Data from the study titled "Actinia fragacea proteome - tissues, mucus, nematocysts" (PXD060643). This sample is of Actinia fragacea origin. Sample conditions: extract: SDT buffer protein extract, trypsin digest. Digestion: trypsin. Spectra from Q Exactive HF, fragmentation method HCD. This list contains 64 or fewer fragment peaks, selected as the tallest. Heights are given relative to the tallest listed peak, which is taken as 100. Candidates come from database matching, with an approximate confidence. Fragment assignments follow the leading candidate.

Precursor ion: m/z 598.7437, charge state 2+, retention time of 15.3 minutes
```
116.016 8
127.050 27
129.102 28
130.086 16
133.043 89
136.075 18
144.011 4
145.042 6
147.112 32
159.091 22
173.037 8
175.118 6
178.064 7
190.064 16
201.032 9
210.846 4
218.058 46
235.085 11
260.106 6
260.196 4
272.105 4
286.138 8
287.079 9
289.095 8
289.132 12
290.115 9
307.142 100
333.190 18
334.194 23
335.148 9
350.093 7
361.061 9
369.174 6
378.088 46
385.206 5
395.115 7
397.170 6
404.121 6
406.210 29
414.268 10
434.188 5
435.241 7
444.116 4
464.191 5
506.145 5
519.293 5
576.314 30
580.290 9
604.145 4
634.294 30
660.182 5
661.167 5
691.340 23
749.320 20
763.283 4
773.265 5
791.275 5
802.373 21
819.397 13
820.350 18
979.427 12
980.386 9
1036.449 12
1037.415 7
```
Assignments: y1+ 147.112, y2+ 307.142, y3+ 406.210, y4+ 519.293, y5+ 576.314, y6+ 691.340, y7+ 819.397, y8+ 979.427, y9+ 1036.449, b2+ 218.058, b3+ 378.088, b4+ 506.145, b7+ 791.275, y1-H2O+ 129.102, y1-NH3+ 130.086, y2-H2O+ 289.132, y2-NH3+ 290.115, y7-NH3+ 802.373, b5-NH3+ 604.145, b6-H2O+ 660.182, b6-NH3+ 661.167, b7-H2O+ 773.265, a1+ 133.043, a2+ 190.064, a3+ 350.093, a7+ 763.283, internal VC[Carbamidomethyl] 260.106, internal DGL 286.138, internal C[Carbamidomethyl]Q 289.095, internal DGLV 385.206, internal C[Carbamidomethyl]QD 404.121
Best match: C[Carbamidomethyl]GC[Carbamidomethyl]QDGLVC[Carbamidomethyl]K (0.99)
Precursor mass error: -4.6 ppm
Intensity explained: 64%
Cleavages seen: 9 of 9
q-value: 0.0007
Protein match: Uncharacterized protein LOC116303311 (LOC116303311, A0A6P8INS9)
Precursor neutral mass: 1195.473 Da